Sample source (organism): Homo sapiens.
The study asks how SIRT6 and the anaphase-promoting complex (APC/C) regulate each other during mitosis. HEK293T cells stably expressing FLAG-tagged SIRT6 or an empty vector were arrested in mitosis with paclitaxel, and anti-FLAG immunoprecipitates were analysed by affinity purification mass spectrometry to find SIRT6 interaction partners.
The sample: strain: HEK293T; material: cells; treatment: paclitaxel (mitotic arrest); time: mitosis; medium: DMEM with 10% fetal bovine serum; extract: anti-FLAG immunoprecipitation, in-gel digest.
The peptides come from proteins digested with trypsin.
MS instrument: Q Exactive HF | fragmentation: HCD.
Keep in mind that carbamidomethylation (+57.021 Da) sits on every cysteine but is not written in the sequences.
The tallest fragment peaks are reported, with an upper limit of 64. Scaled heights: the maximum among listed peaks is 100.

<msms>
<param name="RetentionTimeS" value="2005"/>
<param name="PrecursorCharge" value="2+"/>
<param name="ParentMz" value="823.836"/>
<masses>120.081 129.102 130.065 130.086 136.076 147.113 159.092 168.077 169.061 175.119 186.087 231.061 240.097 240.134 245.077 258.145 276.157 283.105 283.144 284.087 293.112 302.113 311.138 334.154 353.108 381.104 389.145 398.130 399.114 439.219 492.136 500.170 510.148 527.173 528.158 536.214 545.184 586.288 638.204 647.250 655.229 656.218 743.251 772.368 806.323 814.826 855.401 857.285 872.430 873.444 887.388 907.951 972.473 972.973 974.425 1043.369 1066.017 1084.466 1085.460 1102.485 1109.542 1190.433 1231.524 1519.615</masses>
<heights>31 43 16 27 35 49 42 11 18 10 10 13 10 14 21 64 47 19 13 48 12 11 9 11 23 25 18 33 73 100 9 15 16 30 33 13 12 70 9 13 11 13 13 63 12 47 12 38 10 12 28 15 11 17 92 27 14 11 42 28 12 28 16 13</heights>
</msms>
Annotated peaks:
  147.113 y1
  276.157 y2
  439.219 y3
  586.288 y4
  772.368 y5
  887.388 y6
  974.425 y7
  1102.485 y8
  1231.524 y9
  186.087 b2
  545.184 b5
  129.102 y1-H2O
  130.086 y1-NH3
  258.145 y2-H2O
  1084.466 y8-H2O
  1085.460 y8-NH3
  168.077 b2-H2O
  169.061 b2-NH3
  283.105 b3-H2O
  284.087 b3-NH3
  398.130 b4-H2O
  399.114 b4-NH3
  527.173 b5-H2O
  528.158 b5-NH3
  655.229 b6-H2O
  656.218 b6-NH3
  743.251 b7-NH3
  857.285 b8-H2O
  1043.369 b9-H2O
  1190.433 b10-H2O
  814.826 prec-H2O^2
  231.061 internal-DD
  245.077 internal-DE
  283.144 internal-FY-CO
  293.112 internal-YE
  302.113 internal-DW
  311.138 internal-FY
  334.154 internal-WF
  389.145 internal-SDW
  536.214 internal-SDWF
  120.081 F immonium
  136.076 Y immonium
  159.092 W immonium
Interpretation: QGDDEQSDWFYEK
Posterior probability: 99%
Chemical formula: C72H95N17O28
Calculated monoisotopic mass: 1645.6532 Da
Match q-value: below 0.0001
Protein match: G patch domain-containing protein 2 (GPATCH2, Q9NW75)
Residues: 278-290
Protein's organism: Homo sapiens
Observed mass: 1645.657 Da
Order not shown by the fragments: Q1-G2